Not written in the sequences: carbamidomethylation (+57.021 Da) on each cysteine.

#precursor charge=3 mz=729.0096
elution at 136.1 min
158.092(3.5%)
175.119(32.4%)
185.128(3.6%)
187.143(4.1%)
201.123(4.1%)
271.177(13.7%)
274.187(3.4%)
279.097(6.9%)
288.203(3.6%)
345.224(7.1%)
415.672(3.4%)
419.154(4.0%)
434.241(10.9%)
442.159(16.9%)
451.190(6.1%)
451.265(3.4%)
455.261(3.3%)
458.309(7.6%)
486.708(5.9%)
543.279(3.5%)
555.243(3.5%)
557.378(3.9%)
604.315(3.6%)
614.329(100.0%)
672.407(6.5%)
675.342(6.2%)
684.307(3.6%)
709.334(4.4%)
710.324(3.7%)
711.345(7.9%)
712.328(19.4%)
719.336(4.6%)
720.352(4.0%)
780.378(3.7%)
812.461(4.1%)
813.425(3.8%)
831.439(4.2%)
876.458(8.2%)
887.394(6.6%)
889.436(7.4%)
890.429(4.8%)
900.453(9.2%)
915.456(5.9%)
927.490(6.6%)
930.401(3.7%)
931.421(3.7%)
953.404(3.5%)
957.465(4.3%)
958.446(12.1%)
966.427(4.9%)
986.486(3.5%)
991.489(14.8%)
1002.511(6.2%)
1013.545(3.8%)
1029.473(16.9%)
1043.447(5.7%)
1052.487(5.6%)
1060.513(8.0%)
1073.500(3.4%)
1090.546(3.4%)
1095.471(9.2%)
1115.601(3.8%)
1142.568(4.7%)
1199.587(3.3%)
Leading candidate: KAASFGM[+15.9949]AGEEVDGM[+15.9949]DVLAVR [fairly high, 90%]
Explained intensity: 27%
Backbone bonds with an ion: 13 of 20
Neutral mass: 2184.007 Da
Order not fixed by the main ion series: K1-A3, S4-M7, G9-E10, G14-M15
Peak assignments: [(175.119, "y1"), (274.187, "y2"), (345.224, "y3"), (458.309, "y4"), (557.378, "y5"), (672.407, "y6"), (876.458, "y8"), (991.489, "y9"), (1090.546, "y10"), (271.177, "b3"), (709.334, "b7"), (780.378, "b8"), (966.427, "b10"), (1095.471, "b11"), (158.092, "y1-NH3"), (812.461, "y8-CH4SO"), (927.490, "y9-CH4SO")]

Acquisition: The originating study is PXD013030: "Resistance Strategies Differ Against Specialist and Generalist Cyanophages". The sample: organism: Synechococcus; treatment: uninfected. Digested with trypsin. These are HCD spectra acquired on Q Exactive.